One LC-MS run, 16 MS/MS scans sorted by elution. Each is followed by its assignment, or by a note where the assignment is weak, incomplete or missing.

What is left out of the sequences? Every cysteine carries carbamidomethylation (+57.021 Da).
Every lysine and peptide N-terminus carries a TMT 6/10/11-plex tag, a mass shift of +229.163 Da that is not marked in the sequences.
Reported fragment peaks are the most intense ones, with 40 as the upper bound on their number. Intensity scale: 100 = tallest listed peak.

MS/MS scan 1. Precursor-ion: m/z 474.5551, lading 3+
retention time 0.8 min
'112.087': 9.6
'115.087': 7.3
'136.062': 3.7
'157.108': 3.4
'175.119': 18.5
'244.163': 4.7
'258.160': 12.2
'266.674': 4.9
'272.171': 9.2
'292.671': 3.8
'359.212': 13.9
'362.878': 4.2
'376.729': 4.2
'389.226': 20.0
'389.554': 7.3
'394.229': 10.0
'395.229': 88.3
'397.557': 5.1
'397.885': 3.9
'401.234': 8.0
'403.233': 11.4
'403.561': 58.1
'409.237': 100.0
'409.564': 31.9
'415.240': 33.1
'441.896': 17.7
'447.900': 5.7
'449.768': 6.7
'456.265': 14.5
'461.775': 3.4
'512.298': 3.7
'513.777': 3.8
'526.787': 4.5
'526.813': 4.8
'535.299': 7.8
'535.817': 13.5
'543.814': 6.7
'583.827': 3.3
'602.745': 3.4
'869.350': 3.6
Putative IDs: no reliable match
Neutral mass: 1420.643 Da

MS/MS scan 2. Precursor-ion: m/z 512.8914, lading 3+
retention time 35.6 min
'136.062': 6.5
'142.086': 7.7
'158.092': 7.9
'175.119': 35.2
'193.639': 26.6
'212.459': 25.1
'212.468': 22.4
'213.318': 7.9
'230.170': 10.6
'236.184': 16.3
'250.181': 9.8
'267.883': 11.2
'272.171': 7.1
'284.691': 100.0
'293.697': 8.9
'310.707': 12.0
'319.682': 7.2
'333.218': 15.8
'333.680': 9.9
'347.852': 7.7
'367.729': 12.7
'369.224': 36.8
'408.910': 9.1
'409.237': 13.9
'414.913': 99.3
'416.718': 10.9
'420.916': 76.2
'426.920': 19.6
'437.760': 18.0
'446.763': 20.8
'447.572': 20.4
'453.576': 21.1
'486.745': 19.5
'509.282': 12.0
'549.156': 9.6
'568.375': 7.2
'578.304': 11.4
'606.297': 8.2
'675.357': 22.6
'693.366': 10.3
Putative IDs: none found
Neutral mass: 1535.652 Da

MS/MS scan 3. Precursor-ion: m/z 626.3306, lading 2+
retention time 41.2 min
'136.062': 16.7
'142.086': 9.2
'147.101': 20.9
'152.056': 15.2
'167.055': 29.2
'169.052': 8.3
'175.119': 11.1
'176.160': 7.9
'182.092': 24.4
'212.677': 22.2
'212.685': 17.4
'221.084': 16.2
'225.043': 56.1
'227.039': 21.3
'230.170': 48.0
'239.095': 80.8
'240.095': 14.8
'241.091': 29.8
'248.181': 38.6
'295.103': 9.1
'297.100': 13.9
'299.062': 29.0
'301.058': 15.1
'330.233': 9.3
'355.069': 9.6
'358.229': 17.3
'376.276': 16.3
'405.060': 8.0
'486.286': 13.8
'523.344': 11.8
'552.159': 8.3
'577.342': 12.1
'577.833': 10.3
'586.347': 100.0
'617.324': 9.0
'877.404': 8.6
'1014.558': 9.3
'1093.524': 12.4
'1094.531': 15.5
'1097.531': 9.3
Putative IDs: unknown
Neutral mass: 1250.647 Da

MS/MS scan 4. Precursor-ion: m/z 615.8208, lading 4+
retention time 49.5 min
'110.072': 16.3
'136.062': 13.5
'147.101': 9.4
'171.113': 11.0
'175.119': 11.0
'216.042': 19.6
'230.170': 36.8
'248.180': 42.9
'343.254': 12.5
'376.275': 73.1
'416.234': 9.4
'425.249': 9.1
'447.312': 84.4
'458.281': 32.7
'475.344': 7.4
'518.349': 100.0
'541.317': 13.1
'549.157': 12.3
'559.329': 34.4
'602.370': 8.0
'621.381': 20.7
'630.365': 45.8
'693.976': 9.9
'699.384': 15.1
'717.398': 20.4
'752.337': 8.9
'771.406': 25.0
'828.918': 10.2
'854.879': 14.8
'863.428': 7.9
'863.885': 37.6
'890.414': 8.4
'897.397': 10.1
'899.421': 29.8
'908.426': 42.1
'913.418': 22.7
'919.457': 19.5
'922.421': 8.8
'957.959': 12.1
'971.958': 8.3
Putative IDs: unidentified
Neutral mass: 2459.254 Da

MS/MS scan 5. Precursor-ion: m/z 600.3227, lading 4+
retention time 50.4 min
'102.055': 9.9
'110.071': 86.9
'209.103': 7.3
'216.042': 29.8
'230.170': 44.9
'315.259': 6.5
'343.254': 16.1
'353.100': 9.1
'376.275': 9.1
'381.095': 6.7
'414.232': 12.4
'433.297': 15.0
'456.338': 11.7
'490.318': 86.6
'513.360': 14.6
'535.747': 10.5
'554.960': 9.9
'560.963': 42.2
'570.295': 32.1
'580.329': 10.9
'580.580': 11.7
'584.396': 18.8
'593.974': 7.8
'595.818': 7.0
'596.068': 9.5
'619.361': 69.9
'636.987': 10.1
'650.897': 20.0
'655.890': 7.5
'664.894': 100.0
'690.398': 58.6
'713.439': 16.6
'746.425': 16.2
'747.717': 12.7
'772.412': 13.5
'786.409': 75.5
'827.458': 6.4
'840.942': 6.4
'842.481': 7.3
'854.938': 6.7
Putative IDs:
1. LLGAEEKEY(ph)HAEGGK: 0.99
Source protein: Epidermal growth factor receptor (EGFR, P00533)
Position in protein: 861-875
Neutral mass: 2397.262 Da
Stretches of unproven order: K7-E8
Interpreted peaks:
'102.055': 9.9 [immonium E]
'110.071': 86.9 [immonium H]
'209.103': 7.3 [int. HA]
'216.042': 29.8 [immonium Y(ph)]
'230.170': 44.9 [tag ion]
'315.259': 6.5 [a(1)]
'343.254': 16.1 [b(1)]
'353.100': 9.1 [int. Y(ph)H-28]
'376.275': 9.1 [y(1)]
'381.095': 6.7 [int. Y(ph)H]
'414.232': 12.4 [y(6)(2+)]
'433.297': 15.0 [y(2)]
'456.338': 11.7 [b(2)]
'490.318': 86.6 [y(3)]
'513.360': 14.6 [b(3)]
'535.747': 10.5 [y(7)(2+)]
'554.960': 9.9 [none]
'560.963': 42.2 [none]
'570.295': 32.1 [b(10)(3+)]
'580.329': 10.9 [none]
'580.580': 11.7 [none]
'584.396': 18.8 [b(4)]
'593.974': 7.8 [b(11)(3+)]
'595.818': 7.0 [precursor-18(4+)]
'596.068': 9.5 [precursor-17(4+)]
'619.361': 69.9 [y(4)]
'636.987': 10.1 [b(12)(3+)]
'650.897': 20.0 [none]
'655.890': 7.5 [b(8)-18(2+)]
'664.894': 100.0 [b(8)(2+)]
'690.398': 58.6 [y(5)]
'713.439': 16.6 [b(5)]
'746.425': 16.2 [none]
'747.717': 12.7 [none]
'772.412': 13.5 [none]
'786.409': 75.5 [b(9)(2+)]
'827.458': 6.4 [y(6)]
'840.942': 6.4 [none]
'842.481': 7.3 [b(6)]
'854.938': 6.7 [b(10)(2+)]

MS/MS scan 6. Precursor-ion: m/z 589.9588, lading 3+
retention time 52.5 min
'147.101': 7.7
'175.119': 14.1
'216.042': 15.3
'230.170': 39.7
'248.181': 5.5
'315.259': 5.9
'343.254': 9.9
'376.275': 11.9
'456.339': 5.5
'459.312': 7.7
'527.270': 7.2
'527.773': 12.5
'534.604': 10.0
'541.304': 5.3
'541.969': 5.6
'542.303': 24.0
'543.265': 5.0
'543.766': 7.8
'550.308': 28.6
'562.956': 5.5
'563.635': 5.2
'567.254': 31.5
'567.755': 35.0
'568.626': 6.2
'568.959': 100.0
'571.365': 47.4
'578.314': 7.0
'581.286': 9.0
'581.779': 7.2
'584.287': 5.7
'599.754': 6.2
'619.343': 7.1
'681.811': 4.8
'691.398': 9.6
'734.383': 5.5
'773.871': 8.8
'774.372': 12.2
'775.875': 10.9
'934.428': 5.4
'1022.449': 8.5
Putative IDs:
1. LLDY(ph)RDCM(ox)K: 0.99
Neutral mass: 1766.855 Da
Stretches of unproven order: Y4-D6, C7-M8
Interpreted peaks:
'147.101': 7.7 [none]
'175.119': 14.1 [none]
'216.042': 15.3 [immonium Y(ph)]
'230.170': 39.7 [tag ion]
'248.181': 5.5 [none]
'315.259': 5.9 [a(1)]
'343.254': 9.9 [b(1)]
'376.275': 11.9 [y(1)]
'456.339': 5.5 [b(2)]
'459.312': 7.7 [y(2)-64]
'527.270': 7.2 [none]
'527.773': 12.5 [none]
'534.604': 10.0 [none]
'541.304': 5.3 [none]
'541.969': 5.6 [none]
'542.303': 24.0 [none]
'543.265': 5.0 [b(6)(2+)]
'543.766': 7.8 [none]
'550.308': 28.6 [none]
'562.956': 5.5 [none]
'563.635': 5.2 [none]
'567.254': 31.5 [none]
'567.755': 35.0 [none]
'568.626': 6.2 [precursor-64(3+)]
'568.959': 100.0 [none]
'571.365': 47.4 [b(3)]
'578.314': 7.0 [none]
'581.286': 9.0 [none]
'581.779': 7.2 [none]
'584.287': 5.7 [precursor-17(3+)]
'599.754': 6.2 [none]
'619.343': 7.1 [y(3)-64]
'681.811': 4.8 [none]
'691.398': 9.6 [none]
'734.383': 5.5 [none]
'773.871': 8.8 [none]
'774.372': 12.2 [none]
'775.875': 10.9 [none]
'934.428': 5.4 [none]
'1022.449': 8.5 [none]

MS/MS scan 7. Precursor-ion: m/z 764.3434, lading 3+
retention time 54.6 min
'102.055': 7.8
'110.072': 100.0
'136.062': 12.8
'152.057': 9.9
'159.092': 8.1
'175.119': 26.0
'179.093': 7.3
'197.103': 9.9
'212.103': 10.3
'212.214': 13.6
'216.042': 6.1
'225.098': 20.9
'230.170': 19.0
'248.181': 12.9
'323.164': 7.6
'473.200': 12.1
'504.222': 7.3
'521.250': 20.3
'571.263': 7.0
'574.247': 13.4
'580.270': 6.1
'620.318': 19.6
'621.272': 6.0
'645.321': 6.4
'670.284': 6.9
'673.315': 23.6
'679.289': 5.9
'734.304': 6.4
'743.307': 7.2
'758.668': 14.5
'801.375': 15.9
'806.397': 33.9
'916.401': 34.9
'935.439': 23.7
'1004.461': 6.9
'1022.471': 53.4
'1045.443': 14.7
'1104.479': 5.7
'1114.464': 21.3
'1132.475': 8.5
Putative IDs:
1. Y(ph)TVQDESHSEWVSCVR: 0.99
Source protein: Small ribosomal subunit protein RACK1 (RACK1, P63244)
Position in protein: 140-155
Neutral mass: 2290.008 Da
Stretches of unproven order: S13-V15
Interpreted peaks:
'102.055': 7.8 [immonium E]
'110.072': 100.0 [immonium H]
'136.062': 12.8 [none]
'152.057': 9.9 [none]
'159.092': 8.1 [immonium W]
'175.119': 26.0 [y(1)]
'179.093': 7.3 [none]
'197.103': 9.9 [int. SH-28]
'212.103': 10.3 [none]
'212.214': 13.6 [none]
'216.042': 6.1 [immonium Y(ph)]
'225.098': 20.9 [int. SH]
'230.170': 19.0 [tag ion]
'248.181': 12.9 [none]
'323.164': 7.6 [none]
'473.200': 12.1 [b(1)]
'504.222': 7.3 [y(4)-17]
'521.250': 20.3 [y(4)]
'571.263': 7.0 [y(9)-18(2+)]
'574.247': 13.4 [b(2)]
'580.270': 6.1 [y(9)(2+)]
'620.318': 19.6 [y(5)]
'621.272': 6.0 [none]
'645.321': 6.4 [a(3)]
'670.284': 6.9 [none]
'673.315': 23.6 [b(3)]
'679.289': 5.9 [none]
'734.304': 6.4 [b(10)-18(2+)]
'743.307': 7.2 [b(10)(2+)]
'758.668': 14.5 [precursor-17(3+)]
'801.375': 15.9 [b(4)]
'806.397': 33.9 [y(6)]
'916.401': 34.9 [b(5)]
'935.439': 23.7 [y(7)]
'1004.461': 6.9 [y(8)-18]
'1022.471': 53.4 [y(8)]
'1045.443': 14.7 [b(6)]
'1104.479': 5.7 [a(7)]
'1114.464': 21.3 [b(7)-18]
'1132.475': 8.5 [b(7)]

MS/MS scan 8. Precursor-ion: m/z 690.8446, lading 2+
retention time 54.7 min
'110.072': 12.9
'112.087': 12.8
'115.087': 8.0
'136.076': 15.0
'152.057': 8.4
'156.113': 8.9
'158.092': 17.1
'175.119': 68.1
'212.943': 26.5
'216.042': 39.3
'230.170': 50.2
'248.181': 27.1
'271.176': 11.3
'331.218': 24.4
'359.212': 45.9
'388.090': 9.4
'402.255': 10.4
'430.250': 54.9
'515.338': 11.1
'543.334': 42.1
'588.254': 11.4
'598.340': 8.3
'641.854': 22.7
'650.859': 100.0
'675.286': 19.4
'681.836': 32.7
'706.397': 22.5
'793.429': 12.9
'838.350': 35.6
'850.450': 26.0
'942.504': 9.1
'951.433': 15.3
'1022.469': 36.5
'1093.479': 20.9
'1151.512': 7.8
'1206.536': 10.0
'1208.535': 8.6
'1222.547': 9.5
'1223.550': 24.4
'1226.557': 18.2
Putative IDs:
1. EAIYSGY(ph)IR: 0.99
Source protein: Structural maintenance of chromosomes flexible hinge domain-containing protein 1 (SMCHD1, A6NHR9)
Position in protein: 280-288
Neutral mass: 1379.675 Da
Stretches of unproven order: none
Interpreted peaks:
'110.072': 12.9 [none]
'112.087': 12.8 [immonium R-17]
'115.087': 8.0 [none]
'136.076': 15.0 [immonium Y]
'152.057': 8.4 [none]
'156.113': 8.9 [none]
'158.092': 17.1 [y(1)-17]
'175.119': 68.1 [y(1)]
'212.943': 26.5 [none]
'216.042': 39.3 [immonium Y(ph)]
'230.170': 50.2 [tag ion]
'248.181': 27.1 [none]
'271.176': 11.3 [y(2)-17]
'331.218': 24.4 [a(1)]
'359.212': 45.9 [b(1)]
'388.090': 9.4 [int. SGY(ph)]
'402.255': 10.4 [a(2)]
'430.250': 54.9 [b(2)]
'515.338': 11.1 [a(3)]
'543.334': 42.1 [b(3)]
'588.254': 11.4 [y(4)]
'598.340': 8.3 [none]
'641.854': 22.7 [precursor-98(2+)]
'650.859': 100.0 [none]
'675.286': 19.4 [y(5)]
'681.836': 32.7 [precursor-18(2+)]
'706.397': 22.5 [b(4)]
'793.429': 12.9 [b(5)]
'838.350': 35.6 [y(6)]
'850.450': 26.0 [b(6)]
'942.504': 9.1 [none]
'951.433': 15.3 [y(7)]
'1022.469': 36.5 [y(8)]
'1093.479': 20.9 [b(7)]
'1151.512': 7.8 [none]
'1206.536': 10.0 [none]
'1208.535': 8.6 [none]
'1222.547': 9.5 [none]
'1223.550': 24.4 [none]
'1226.557': 18.2 [none]

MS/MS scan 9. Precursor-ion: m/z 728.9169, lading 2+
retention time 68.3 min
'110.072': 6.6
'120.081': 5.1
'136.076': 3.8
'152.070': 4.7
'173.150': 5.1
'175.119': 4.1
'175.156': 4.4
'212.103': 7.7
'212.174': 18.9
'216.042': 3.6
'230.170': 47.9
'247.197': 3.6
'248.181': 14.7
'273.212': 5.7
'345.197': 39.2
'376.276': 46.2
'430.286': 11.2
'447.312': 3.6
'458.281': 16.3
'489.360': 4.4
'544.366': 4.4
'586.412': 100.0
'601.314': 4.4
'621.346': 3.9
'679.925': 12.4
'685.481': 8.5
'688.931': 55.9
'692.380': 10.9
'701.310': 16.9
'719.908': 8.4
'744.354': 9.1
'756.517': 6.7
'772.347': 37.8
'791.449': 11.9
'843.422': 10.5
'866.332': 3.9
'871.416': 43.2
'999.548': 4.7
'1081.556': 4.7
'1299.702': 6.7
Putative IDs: none found
Neutral mass: 1455.819 Da

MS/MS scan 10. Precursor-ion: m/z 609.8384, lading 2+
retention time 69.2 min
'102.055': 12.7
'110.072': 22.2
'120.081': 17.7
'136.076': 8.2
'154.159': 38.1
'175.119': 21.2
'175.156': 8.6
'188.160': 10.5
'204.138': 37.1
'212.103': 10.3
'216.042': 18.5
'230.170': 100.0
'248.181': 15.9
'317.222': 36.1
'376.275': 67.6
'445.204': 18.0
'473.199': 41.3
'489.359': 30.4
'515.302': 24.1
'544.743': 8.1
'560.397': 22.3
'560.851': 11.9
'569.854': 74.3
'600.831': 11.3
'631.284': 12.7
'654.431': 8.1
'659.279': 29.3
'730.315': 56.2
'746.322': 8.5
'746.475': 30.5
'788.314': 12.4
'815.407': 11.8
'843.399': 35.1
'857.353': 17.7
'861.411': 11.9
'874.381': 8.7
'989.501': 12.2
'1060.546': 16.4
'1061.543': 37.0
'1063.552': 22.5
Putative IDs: no peptide assigned
Neutral mass: 1217.662 Da

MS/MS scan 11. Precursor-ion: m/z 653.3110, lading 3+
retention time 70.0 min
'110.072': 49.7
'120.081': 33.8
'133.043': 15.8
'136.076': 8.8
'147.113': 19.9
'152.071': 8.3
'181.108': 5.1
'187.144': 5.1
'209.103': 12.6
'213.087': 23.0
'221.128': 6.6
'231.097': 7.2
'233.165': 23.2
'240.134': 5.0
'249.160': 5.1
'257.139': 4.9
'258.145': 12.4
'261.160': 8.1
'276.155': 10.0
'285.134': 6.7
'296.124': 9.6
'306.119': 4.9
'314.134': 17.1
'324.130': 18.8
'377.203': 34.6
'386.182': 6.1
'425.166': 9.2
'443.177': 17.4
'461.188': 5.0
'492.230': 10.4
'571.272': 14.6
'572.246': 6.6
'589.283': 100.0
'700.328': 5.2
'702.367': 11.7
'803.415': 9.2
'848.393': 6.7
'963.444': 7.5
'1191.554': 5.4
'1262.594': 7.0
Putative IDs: unknown
Neutral mass: 1956.911 Da

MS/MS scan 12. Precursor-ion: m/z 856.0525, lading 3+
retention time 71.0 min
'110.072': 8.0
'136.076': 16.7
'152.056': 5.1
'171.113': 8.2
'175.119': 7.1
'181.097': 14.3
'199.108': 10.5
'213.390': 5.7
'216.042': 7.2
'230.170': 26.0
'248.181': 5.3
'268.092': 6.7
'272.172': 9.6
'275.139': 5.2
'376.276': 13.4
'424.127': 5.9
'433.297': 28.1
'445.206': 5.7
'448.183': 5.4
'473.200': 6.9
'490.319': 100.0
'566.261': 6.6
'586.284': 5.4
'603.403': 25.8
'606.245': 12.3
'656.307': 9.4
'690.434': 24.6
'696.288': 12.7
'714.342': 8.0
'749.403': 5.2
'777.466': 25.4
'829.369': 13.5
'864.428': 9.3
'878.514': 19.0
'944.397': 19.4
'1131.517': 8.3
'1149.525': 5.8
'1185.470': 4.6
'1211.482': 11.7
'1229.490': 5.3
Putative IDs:
1. Y(ph)LQDDTS(ph)DPTYTSSLGGK: 0.45
2. Y(ph)LQDDT(ph)SDPTYTSSLGGK: 0.30
3. Y(ph)LQDDTSDPTY(ph)TSSLGGK: 0.15
Localization is not certain.
Source protein: Ephrin type-B receptor 1 (EPHB1, P54762)
Position in protein: 768-785
Neutral mass: 2565.136 Da
Interpreted peaks for the leading candidate:
'110.072': 8.0 [none]
'136.076': 16.7 [immonium Y]
'152.056': 5.1 [none]
'171.113': 8.2 [int. LG]
'175.119': 7.1 [none]
'181.097': 14.3 [int. PT-18]
'199.108': 10.5 [int. PT]
'213.390': 5.7 [none]
'216.042': 7.2 [immonium Y(ph)]
'230.170': 26.0 [tag ion]
'248.181': 5.3 [none]
'268.092': 6.7 [none]
'272.172': 9.6 [none]
'275.139': 5.2 [none]
'376.276': 13.4 [y(1)]
'424.127': 5.9 [none]
'433.297': 28.1 [y(2)]
'445.206': 5.7 [a(1)]
'448.183': 5.4 [none]
'473.200': 6.9 [b(1)]
'490.319': 100.0 [y(3)]
'566.261': 6.6 [none]
'586.284': 5.4 [b(2)]
'603.403': 25.8 [y(4)]
'606.245': 12.3 [none]
'656.307': 9.4 [none]
'690.434': 24.6 [y(5)]
'696.288': 12.7 [none]
'714.342': 8.0 [b(3)]
'749.403': 5.2 [none]
'777.466': 25.4 [y(6)]
'829.369': 13.5 [b(4)]
'864.428': 9.3 [none]
'878.514': 19.0 [y(7)]
'944.397': 19.4 [b(5)]
'1131.517': 8.3 [none]
'1149.525': 5.8 [none]
'1185.470': 4.6 [none]
'1211.482': 11.7 [none]
'1229.490': 5.3 [b(8)-98]

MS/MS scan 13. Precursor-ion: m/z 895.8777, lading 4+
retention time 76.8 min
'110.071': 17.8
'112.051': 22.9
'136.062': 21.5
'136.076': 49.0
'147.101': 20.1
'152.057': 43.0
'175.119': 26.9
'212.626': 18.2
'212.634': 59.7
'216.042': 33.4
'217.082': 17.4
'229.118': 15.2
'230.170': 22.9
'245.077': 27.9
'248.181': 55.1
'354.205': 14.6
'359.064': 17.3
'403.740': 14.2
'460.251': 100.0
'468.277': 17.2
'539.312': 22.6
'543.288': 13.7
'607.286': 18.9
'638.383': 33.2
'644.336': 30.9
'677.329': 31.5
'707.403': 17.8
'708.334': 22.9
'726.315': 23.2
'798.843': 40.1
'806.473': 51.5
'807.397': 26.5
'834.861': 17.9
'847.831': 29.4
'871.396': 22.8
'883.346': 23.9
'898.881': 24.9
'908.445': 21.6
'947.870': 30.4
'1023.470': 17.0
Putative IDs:
1. THAVS(ph)VSETDDY(ph)AEIIDEEDTYTM(ox)PSTR: 0.95
Source protein: Focal adhesion kinase 1 (PTK2, Q05397)
Position in protein: 386-413
Neutral mass: 3579.482 Da
Stretches of unproven order: T1-H2, S5-D11, I15-T21, P25-T27
Interpreted peaks:
'110.071': 17.8 [immonium H]
'112.051': 22.9 [none]
'136.062': 21.5 [none]
'136.076': 49.0 [immonium Y]
'147.101': 20.1 [none]
'152.057': 43.0 [none]
'175.119': 26.9 [y(1)]
'212.626': 18.2 [none]
'212.634': 59.7 [none]
'216.042': 33.4 [immonium Y(ph)]
'217.082': 17.4 [int. SE]
'229.118': 15.2 [int. ID]
'230.170': 22.9 [tag ion]
'245.077': 27.9 [int. DE]
'248.181': 55.1 [none]
'354.205': 14.6 [b(5)-98(2+)]
'359.064': 17.3 [int. DY(ph)]
'403.740': 14.2 [b(6)-98(2+)]
'460.251': 100.0 [y(4)]
'468.277': 17.2 [b(2)]
'539.312': 22.6 [b(3)]
'543.288': 13.7 [y(5)-64]
'607.286': 18.9 [y(5)]
'638.383': 33.2 [b(4)]
'644.336': 30.9 [y(6)-64]
'677.329': 31.5 [b(11)-98(2+)]
'707.403': 17.8 [b(5)-98]
'708.334': 22.9 [y(6)]
'726.315': 23.2 [b(11)(2+)]
'798.843': 40.1 [b(12)-98(2+)]
'806.473': 51.5 [b(6)-98]
'807.397': 26.5 [y(7)-64]
'834.861': 17.9 [none]
'847.831': 29.4 [b(12)(2+)]
'871.396': 22.8 [y(7)]
'883.346': 23.9 [b(13)(2+)]
'898.881': 24.9 [b(14)-98(2+)]
'908.445': 21.6 [y(8)-64]
'947.870': 30.4 [b(14)(2+)]
'1023.470': 17.0 [y(9)-64]

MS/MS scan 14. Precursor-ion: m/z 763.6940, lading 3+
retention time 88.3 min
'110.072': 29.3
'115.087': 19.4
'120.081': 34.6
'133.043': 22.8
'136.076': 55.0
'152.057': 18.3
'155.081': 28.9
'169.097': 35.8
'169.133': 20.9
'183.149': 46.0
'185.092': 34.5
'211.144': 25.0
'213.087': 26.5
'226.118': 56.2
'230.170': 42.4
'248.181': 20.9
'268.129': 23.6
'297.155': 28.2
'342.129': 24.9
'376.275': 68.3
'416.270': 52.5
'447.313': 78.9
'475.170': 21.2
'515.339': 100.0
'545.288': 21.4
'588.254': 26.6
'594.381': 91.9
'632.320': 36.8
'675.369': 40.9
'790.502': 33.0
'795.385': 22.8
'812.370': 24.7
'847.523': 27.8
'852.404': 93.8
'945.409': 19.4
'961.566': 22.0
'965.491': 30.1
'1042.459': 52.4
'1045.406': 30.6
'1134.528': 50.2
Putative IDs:
1. SVVCQESDLPDELLY(ph)GR: 0.99
Source protein: LanC-like protein 2 (LANCL2, Q9NS86)
Position in protein: 184-200
Neutral mass: 2288.060 Da
Stretches of unproven order: S1-V2, Q5-D8, D11-L13, Y15-R17
Interpreted peaks:
'110.072': 29.3 [none]
'115.087': 19.4 [none]
'120.081': 34.6 [none]
'133.043': 22.8 [immonium C(cam)]
'136.076': 55.0 [immonium Y]
'152.057': 18.3 [none]
'155.081': 28.9 [none]
'169.097': 35.8 [none]
'169.133': 20.9 [none]
'183.149': 46.0 [none]
'185.092': 34.5 [none]
'211.144': 25.0 [none]
'213.087': 26.5 [none]
'226.118': 56.2 [none]
'230.170': 42.4 [tag ion]
'248.181': 20.9 [none]
'268.129': 23.6 [none]
'297.155': 28.2 [none]
'342.129': 24.9 [int. PDE]
'376.275': 68.3 [none]
'416.270': 52.5 [b(2)]
'447.313': 78.9 [none]
'475.170': 21.2 [y(3)]
'515.339': 100.0 [b(3)]
'545.288': 21.4 [none]
'588.254': 26.6 [y(4)]
'594.381': 91.9 [none]
'632.320': 36.8 [none]
'675.369': 40.9 [b(4)]
'790.502': 33.0 [none]
'795.385': 22.8 [none]
'812.370': 24.7 [y(6)-18]
'847.523': 27.8 [none]
'852.404': 93.8 [none]
'945.409': 19.4 [y(7)]
'961.566': 22.0 [none]
'965.491': 30.1 [none]
'1042.459': 52.4 [y(8)]
'1045.406': 30.6 [none]
'1134.528': 50.2 [b(8)]

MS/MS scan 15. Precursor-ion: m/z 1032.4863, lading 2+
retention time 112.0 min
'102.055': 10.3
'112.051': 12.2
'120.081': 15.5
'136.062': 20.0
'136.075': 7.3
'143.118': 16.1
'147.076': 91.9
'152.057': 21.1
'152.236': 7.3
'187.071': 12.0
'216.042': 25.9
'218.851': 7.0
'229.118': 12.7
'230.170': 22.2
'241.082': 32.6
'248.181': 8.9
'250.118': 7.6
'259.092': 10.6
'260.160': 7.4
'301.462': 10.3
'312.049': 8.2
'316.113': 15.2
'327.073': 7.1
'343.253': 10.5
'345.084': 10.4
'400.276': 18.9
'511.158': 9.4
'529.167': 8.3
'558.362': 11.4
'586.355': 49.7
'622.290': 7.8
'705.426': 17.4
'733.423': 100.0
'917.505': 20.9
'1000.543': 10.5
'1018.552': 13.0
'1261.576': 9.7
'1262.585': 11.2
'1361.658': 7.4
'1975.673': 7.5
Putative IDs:
1. IGWFPSTY(ph)VEEEGIQ: 0.99
Source protein: Guanine nucleotide exchange factor VAV2 (VAV2, P52735)
Position in protein: 864-878
Neutral mass: 2062.958 Da
Stretches of unproven order: P5-S6, V9-G13
Interpreted peaks:
'102.055': 10.3 [immonium E]
'112.051': 12.2 [none]
'120.081': 15.5 [immonium F]
'136.062': 20.0 [none]
'136.075': 7.3 [immonium Y]
'143.118': 16.1 [none]
'147.076': 91.9 [y(1)]
'152.057': 21.1 [none]
'152.236': 7.3 [none]
'187.071': 12.0 [int. EG]
'216.042': 25.9 [immonium Y(ph)]
'218.851': 7.0 [none]
'229.118': 12.7 [int. VE]
'230.170': 22.2 [tag ion]
'241.082': 32.6 [int. EE-18]
'248.181': 8.9 [none]
'250.118': 7.6 [none]
'259.092': 10.6 [int. EE]
'260.160': 7.4 [y(2)]
'301.462': 10.3 [none]
'312.049': 8.2 [none]
'316.113': 15.2 [int. EEG]
'327.073': 7.1 [int. TY(ph)-18]
'343.253': 10.5 [b(1)]
'345.084': 10.4 [int. TY(ph)]
'400.276': 18.9 [b(2)]
'511.158': 9.4 [none]
'529.167': 8.3 [int. PSTY(ph)]
'558.362': 11.4 [a(3)]
'586.355': 49.7 [b(3)]
'622.290': 7.8 [none]
'705.426': 17.4 [a(4)]
'733.423': 100.0 [b(4)]
'917.505': 20.9 [b(6)]
'1000.543': 10.5 [b(7)-18]
'1018.552': 13.0 [b(7)]
'1261.576': 9.7 [b(8)]
'1262.585': 11.2 [b(8) iso1]
'1361.658': 7.4 [none]
'1975.673': 7.5 [none]

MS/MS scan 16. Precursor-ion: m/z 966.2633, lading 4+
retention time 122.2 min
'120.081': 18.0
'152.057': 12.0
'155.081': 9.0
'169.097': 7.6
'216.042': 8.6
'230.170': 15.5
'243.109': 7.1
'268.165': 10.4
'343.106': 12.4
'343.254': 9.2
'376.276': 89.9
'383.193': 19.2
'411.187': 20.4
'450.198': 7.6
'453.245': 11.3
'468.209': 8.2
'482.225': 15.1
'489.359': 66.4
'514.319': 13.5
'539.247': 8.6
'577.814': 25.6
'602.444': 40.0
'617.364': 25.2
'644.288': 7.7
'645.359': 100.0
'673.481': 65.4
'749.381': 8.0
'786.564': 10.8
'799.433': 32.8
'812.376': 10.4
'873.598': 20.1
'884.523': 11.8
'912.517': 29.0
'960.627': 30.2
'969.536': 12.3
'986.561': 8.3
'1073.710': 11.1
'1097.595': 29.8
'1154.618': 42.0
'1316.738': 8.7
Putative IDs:
1. LGGGMPGLGQGPPTDAPAVDTAEQVY(ph)ISSLALLK: 0.98
Source protein: 26S proteasome non-ATPase regulatory subunit 14 (PSMD14, O00487)
Position in protein: 7-40
Neutral mass: 3861.024 Da
Stretches of unproven order: P6-G7, P12-V25
Interpreted peaks:
'120.081': 18.0 [none]
'152.057': 12.0 [none]
'155.081': 9.0 [int. PG]
'169.097': 7.6 [int. AP]
'216.042': 8.6 [immonium Y(ph)]
'230.170': 15.5 [tag ion]
'243.109': 7.1 [int. GQG]
'268.165': 10.4 [int. PGL]
'343.106': 12.4 [int. VY(ph)]
'343.254': 9.2 [b(1)]
'376.276': 89.9 [y(1)]
'383.193': 19.2 [int. PAVD]
'411.187': 20.4 [int. PPTD]
'450.198': 7.6 [none]
'453.245': 11.3 [int. PGLGQ]
'468.209': 8.2 [none]
'482.225': 15.1 [int. PPTDA]
'489.359': 66.4 [y(2)]
'514.319': 13.5 [b(4)]
'539.247': 8.6 [none]
'577.814': 25.6 [none]
'602.444': 40.0 [y(3)]
'617.364': 25.2 [a(5)]
'644.288': 7.7 [none]
'645.359': 100.0 [b(5)]
'673.481': 65.4 [y(4)]
'749.381': 8.0 [none]
'786.564': 10.8 [y(5)]
'799.433': 32.8 [b(7)]
'812.376': 10.4 [none]
'873.598': 20.1 [y(6)]
'884.523': 11.8 [a(8)]
'912.517': 29.0 [b(8)]
'960.627': 30.2 [y(7)]
'969.536': 12.3 [b(9)]
'986.561': 8.3 [none]
'1073.710': 11.1 [y(8)]
'1097.595': 29.8 [b(10)]
'1154.618': 42.0 [b(11)]
'1316.738': 8.7 [y(9)]

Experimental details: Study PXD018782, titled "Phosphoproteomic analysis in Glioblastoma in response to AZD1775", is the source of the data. Biological source: Homo sapiens. Experimental condition: strain: patient-derived xenograft line GBM84; material: glioblastoma xenograft tumour tissue; health: glioblastoma; method: TMT6plex labelling. Peptides were produced with trypsin as the protease. Ions fragmented via HCD.